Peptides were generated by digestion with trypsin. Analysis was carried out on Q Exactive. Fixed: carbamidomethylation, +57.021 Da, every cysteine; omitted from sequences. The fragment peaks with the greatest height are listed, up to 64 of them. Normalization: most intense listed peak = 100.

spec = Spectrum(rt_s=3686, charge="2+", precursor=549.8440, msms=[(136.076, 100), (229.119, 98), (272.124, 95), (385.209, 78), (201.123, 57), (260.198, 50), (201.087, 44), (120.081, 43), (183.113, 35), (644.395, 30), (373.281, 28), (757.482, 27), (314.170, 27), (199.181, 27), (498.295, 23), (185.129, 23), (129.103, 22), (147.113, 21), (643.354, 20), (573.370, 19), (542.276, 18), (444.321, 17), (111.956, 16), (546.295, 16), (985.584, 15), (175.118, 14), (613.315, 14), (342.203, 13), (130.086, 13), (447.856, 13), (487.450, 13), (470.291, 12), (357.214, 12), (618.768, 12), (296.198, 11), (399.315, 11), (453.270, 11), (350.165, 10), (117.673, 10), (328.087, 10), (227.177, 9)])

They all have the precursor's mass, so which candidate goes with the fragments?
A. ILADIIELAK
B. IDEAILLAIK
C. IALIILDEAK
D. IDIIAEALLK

Candidate D. A count of matched b and y ions gives 4 for A, 6 for B, 3 for C and 10 for D.

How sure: 99%
Assignments: {"y1-H2O": 129.103, "y1-NH3": 130.086, "y1": 147.113, "a2": 201.123, "b2": 229.119, "y2": 260.198, "int AEA": 272.124, "int IAE": 314.170, "b3": 342.203, "y3": 373.281, "int IAEA": 385.209, "y4": 444.321, "y5": 573.370, "y6": 644.395, "y7": 757.482, "y9": 985.584}